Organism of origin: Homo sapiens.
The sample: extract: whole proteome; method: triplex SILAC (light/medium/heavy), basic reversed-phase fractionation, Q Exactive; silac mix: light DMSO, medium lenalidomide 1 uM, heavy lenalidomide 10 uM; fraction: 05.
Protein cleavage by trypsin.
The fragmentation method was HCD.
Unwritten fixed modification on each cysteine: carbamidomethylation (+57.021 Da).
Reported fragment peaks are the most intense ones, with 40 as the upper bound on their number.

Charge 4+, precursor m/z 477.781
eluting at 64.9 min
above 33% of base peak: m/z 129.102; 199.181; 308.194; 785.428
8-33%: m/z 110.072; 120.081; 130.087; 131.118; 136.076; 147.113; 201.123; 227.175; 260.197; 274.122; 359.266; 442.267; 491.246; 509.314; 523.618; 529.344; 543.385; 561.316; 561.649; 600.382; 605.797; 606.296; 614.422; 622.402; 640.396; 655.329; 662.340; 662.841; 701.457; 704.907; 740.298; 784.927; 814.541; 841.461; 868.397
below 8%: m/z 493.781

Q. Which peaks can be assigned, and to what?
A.
110.072 → Imm-H
129.102 → y1-H2O
130.087 → y1-NH3
147.113 → y1
199.181 → a2
201.123 → int(LS)
227.175 → b2
260.197 → y2
274.122 → int(LC)
359.266 → y3
442.267 → int(AEKL)
523.618 → y14^3
543.385 → y5
561.316 → y15^3
561.649 → y15^3 M+1
614.422 → y6
640.396 → y12^2
701.457 → y7
704.907 → y13^2
784.927 → y14^2
785.428 → y14^2 M+1
814.541 → y8
841.461 → y15^2

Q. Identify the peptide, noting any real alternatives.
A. {"LLLCEHAEKLSAAIVLK": "near certain, 99%"}